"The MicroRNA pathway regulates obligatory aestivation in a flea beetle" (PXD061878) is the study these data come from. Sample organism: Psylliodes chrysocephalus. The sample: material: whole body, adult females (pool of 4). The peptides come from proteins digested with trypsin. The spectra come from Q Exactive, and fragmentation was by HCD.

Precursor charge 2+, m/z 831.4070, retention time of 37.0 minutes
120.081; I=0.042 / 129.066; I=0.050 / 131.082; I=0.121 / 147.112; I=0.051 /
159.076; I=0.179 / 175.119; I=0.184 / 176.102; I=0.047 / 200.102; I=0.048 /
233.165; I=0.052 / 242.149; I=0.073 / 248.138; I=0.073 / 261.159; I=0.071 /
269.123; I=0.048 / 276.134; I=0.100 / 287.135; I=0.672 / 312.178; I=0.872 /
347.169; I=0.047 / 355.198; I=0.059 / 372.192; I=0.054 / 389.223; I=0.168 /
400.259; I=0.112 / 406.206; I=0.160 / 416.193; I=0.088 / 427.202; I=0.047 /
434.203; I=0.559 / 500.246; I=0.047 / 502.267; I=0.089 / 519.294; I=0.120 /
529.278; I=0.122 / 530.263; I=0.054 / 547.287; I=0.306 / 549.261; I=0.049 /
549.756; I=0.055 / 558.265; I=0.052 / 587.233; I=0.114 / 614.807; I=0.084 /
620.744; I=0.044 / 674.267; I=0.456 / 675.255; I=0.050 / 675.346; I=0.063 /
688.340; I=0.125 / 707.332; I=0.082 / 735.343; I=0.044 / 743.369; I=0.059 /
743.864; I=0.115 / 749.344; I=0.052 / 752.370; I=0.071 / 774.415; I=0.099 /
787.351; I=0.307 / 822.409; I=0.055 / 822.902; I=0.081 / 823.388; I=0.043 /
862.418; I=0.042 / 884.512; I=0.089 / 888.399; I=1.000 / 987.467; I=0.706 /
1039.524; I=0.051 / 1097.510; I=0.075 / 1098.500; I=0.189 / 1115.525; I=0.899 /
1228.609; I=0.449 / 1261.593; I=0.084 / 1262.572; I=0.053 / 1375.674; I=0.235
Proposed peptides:
* SAQFLQVTLSC(+57.02)DHR: 99%
Mods: carbamidomethylation on C11; Calculated mass: 1660.7991 Da; Mass error: +0.2 ppm; Backbone bonds with an ion: 12 of 13; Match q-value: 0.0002; Protein: dihydrolipoyllysine-residue acetyltransferase (PSYICH_LOCUS13433, A0A9P0D801); Location: 468-481; Taxon: Psylliodes chrysocephalus; Observed mass: 1660.799 Da
Fragment matches: y1 175.119, y2 312.178, y3 427.202, y4 587.233, y5 674.267, y6 787.351, y7 888.399, y8 987.467, y9 1115.525, y9(2+) 558.265, y10 1228.609, y10(2+) 614.807, y11 1375.674, y11(2+) 688.340, y12(2+) 752.370, b2 159.076, b3 287.135, b4 434.203, b5 547.287, b6 675.346, b7 774.415, y9-18 1097.510, y9-17 1098.500, y9-18(2+) 549.261, y9-17(2+) 549.756, y12-18(2+) 743.369, y12-17(2+) 743.864, b3-18 269.123, b4-18 416.193, b5-18 529.278, b5-17 530.263, b13-18(2+) 735.343, a2 131.082, a4 406.206, a5 519.294, int AQ 200.102, int FL-28 233.165, int LQ 242.149, int QF-28 248.138, int FL 261.159, int QF 276.134, int AQF 347.169, immonium F 120.081